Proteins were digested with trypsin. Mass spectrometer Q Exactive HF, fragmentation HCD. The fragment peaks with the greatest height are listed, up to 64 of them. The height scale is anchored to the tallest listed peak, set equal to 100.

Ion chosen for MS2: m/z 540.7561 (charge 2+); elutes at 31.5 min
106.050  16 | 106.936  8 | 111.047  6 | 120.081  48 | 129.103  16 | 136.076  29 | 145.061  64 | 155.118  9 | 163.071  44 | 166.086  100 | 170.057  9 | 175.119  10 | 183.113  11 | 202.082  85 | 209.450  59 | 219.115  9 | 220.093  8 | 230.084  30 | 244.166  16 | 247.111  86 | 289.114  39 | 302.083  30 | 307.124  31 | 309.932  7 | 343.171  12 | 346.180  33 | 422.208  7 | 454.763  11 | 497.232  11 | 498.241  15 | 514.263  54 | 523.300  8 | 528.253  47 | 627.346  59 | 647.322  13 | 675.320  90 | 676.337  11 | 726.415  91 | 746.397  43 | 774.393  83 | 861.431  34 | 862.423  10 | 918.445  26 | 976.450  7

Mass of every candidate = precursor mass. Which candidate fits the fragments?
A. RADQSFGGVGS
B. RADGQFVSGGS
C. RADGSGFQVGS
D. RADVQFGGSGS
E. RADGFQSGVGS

Candidate B, RADGQFVSGGS. Count of matched b and y ions: 4 for A, 10 for B, 4 for C, 6 for D and 5 for E.

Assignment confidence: firm, 99%
Fragment matches:
y_1 106.050
imm(F) 120.081
y_2-H2O 145.061
y_2 163.071
y_3-H2O 202.082
y_3 220.093
y_4-H2O 289.114
y_4 307.124
b_3 343.171
b_8-H2O++ 422.208
b_5 528.253
a_6 647.322
b_6 675.320
a_7 746.397
b_7 774.393
b_8 861.431
b_9 918.445